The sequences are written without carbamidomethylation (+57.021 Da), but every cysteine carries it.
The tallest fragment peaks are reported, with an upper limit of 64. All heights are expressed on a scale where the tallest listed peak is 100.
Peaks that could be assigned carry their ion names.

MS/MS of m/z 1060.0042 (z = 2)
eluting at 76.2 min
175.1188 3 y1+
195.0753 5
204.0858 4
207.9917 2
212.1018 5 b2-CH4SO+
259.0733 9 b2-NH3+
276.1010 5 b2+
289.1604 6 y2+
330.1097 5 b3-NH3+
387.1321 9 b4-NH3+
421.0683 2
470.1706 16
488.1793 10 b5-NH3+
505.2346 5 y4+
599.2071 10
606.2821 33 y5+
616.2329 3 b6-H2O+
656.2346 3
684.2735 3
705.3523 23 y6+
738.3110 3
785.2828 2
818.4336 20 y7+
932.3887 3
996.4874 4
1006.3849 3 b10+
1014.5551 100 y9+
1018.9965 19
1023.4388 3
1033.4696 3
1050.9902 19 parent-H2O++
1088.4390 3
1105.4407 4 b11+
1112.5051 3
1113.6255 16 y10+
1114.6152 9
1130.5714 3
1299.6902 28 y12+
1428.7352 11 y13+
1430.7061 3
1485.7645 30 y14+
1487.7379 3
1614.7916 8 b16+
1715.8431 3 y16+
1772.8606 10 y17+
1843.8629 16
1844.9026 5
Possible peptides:
  QM[Oxidation]AGTEGEGEVPVLVTSENR, secure, 99%
PTMs: oxidation on M2
Chemical formula: C86H143N25O35S
Mass error: +1.9 ppm
Intensity explained: 74%
Cleavages seen: 14 of 19
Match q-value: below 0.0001
Protein: Ankyrin-2 (Ank2, Q8C8R3)
Position in protein: 2598-2617
Precursor neutral mass: 2117.994 Da
Stretches of unproven order: Q1-M2, T5-E6, G9-E10, P12-V13, S17-E18

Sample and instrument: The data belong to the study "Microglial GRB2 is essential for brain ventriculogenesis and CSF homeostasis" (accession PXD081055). Origin (species): Mus musculus. The study asks how loss of the adaptor protein GRB2 in microglia affects brain development and cerebrospinal fluid homeostasis. Whole brains from control (Grb2 fl/fl) mice and hydrocephalic mice with microglia-specific Grb2 deletion (Cx3cr1-Cre Grb2 fl/fl) were compared by label-free proteomics. The sample: material: whole brain; genotype: wild type (Grb2 fl/fl control). Digestion protease: trypsin. Mass spectrometer Q Exactive Plus, fragmentation HCD.